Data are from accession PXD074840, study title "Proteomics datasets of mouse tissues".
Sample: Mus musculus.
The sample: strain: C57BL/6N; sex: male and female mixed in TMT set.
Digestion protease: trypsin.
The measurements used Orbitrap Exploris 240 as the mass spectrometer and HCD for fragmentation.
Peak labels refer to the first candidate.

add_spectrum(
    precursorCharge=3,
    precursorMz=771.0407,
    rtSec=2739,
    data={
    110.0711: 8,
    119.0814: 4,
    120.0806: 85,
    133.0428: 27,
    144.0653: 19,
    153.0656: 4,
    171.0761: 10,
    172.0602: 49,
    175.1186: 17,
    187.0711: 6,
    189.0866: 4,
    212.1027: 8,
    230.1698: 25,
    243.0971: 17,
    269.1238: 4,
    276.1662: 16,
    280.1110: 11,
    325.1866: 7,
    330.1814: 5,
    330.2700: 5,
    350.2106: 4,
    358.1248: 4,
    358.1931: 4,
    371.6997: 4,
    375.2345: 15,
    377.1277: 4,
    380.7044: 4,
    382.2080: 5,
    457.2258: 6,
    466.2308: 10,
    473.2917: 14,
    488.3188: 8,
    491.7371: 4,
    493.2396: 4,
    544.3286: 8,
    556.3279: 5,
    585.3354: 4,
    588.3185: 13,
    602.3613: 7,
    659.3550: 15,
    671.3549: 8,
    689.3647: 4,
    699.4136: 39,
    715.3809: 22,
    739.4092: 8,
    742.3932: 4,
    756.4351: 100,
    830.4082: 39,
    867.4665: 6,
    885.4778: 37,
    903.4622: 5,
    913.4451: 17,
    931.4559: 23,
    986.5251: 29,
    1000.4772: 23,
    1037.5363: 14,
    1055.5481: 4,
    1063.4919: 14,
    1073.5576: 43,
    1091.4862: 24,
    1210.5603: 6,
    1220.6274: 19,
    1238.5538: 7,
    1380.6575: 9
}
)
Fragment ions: 175.1186 -> y1 +R; 276.1662 -> y2 +T; 375.2345 -> y3 +V; 488.3188 -> y4 +L; 602.3613 -> y5 +N; 699.4136 -> y6 +P; 350.2106 -> y6++; 756.4351 -> y7 +G; 885.4778 -> y8 +E; 986.5251 -> y9 +T; 1073.5576 -> y10 +S; 1220.6274 -> y11 +F; 1380.6575 -> y12 +C[Carbamidomethyl]; 715.3809 -> b4; 358.1931 -> b4++; 830.4082 -> b5 +D; 931.4559 -> b6 +T; 466.2308 -> b6++; 1091.4862 -> b7 +C[Carbamidomethyl]; 1238.5538 -> b8 +F; 585.3354 -> y5-NH3; 739.4092 -> y7-NH3; 867.4665 -> y8-H2O; 1055.5481 -> y10-H2O; 913.4451 -> b6-H2O; 457.2258 -> b6-H2O++; 903.4622 -> a6; 1063.4919 -> a7; 1210.5603 -> a8; 171.0761 -> ST-H2O internal; 187.0711 -> AD internal; 189.0866 -> ST internal; 212.1027 -> PN internal; 269.1238 -> GPN internal; 325.1866 -> PNL internal; 382.2080 -> GPNL internal; 120.0806 -> Imm-F; 133.0428 -> Imm-C(cam); 230.1698 -> intact tag
Candidate sequences:
- [TMT6plex]-AADK[Succinyl]DTC[Carbamidomethyl]FSTEGPNLVTR	90%
Formula: C94[13C]4H156N25[15N]O36S; Error: +0.1 ppm; Backbone bonds with an ion: 14 of 17; Protein match: Albumin (Alb, P07724); Location: 585-602; Precursor neutral mass: 2310.100 Da; Order taken from the database: A1-K4